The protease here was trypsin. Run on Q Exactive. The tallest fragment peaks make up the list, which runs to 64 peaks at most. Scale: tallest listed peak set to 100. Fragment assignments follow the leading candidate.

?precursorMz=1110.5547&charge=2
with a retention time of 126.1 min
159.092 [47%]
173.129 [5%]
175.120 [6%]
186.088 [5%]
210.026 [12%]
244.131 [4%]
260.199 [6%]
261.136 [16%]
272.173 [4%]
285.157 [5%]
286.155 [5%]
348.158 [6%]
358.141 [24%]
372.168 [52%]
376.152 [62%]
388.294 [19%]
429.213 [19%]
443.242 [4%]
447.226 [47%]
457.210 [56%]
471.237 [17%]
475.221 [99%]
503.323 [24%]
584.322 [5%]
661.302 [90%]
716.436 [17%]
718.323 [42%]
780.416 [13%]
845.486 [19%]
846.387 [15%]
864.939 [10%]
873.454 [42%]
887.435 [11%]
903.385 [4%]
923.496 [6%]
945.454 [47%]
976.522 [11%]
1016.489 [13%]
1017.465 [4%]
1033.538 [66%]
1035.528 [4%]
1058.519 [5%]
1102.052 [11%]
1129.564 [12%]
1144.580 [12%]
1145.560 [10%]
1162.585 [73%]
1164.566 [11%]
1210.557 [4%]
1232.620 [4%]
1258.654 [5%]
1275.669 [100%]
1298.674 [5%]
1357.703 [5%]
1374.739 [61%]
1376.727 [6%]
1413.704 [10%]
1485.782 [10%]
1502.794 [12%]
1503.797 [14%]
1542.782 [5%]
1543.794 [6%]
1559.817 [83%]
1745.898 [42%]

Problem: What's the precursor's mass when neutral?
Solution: 2219.095 Da = 2 × (m/z − 1.00728).

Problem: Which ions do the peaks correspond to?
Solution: 159.092: immonium W, 186.088: internal GQ, 244.131: internal DK, 260.199: y2, 285.157: internal GQV, 286.155: internal VW, 348.158: a3, 358.141: b3-H2O, 372.168: internal WGQ, 376.152: b3, 388.294: y3, 447.226: a4, 457.210: b4-H2O, 471.237: internal VWGQ, 475.221: b4, 503.323: y4, 661.302: b5, 716.436: y6, 718.323: b6, 780.416: y14++, 845.486: y7, 846.387: b7, 864.939: y15-NH3++, 873.454: y15++, 945.454: b8, 976.522: y8, 1033.538: y9, 1102.052: parent-NH3++, 1144.580: y10-H2O, 1145.560: y10-NH3, 1162.585: y10, 1258.654: y11-NH3, 1275.669: y11, 1357.703: y12-NH3, 1374.739: y12, 1485.782: y13-NH3, 1502.794: y13, 1503.797: y13 M+1, 1542.782: y14-NH3, 1543.794: y14-NH3 M+1, 1559.817: y14, 1745.898: y15

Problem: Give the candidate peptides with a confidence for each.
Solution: [Gln->pyro-Glu]-QYTVWGQVIEGMENVDKIK
Match confidence: 99%

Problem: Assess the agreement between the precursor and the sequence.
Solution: Theory gives m/z 1110.5539; the error is then +0.7 ppm.

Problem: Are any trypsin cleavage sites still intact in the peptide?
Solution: The peptide has 1, after K17.

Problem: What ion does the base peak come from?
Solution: The signal at m/z 1275.669 is annotated y11: the last 11 residues (IEGMENVDKIK), charge 1+.

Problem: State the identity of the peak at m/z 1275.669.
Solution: That's y11 at m/z 1275.669, in other words the last 11 residues (IEGMENVDKIK), charge 1+.